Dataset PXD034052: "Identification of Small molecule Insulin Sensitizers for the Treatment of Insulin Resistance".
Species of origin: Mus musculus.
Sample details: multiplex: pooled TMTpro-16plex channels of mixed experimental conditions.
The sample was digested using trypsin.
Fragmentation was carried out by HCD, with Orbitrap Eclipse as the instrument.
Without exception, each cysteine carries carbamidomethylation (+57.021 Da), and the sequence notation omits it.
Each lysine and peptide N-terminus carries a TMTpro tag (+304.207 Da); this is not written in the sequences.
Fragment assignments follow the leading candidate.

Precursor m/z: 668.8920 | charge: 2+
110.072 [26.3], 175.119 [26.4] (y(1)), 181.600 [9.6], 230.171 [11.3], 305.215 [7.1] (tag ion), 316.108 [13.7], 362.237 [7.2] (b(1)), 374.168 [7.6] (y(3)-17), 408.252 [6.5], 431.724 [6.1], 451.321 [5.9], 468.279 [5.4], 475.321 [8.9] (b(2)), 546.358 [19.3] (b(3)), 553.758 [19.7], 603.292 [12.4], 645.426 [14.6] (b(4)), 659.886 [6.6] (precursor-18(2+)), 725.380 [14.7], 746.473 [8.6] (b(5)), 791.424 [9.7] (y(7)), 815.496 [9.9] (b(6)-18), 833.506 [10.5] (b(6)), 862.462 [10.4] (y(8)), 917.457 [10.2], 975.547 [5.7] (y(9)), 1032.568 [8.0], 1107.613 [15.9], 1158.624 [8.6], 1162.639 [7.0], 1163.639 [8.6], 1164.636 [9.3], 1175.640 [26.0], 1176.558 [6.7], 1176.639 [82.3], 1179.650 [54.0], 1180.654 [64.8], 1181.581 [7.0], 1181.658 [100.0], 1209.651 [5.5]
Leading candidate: GLAVTSISER, 0.99
Modified residues: only the fixed ones
Elemental formula: C51[13C]7H102N14[15N]2O19
Calculated mass: 1335.7683 Da
Mass error: +0.9 ppm
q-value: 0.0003
Taxon: Mus musculus
Neutral mass: 1335.769 Da
Order not fixed by the main ion series: I7-E9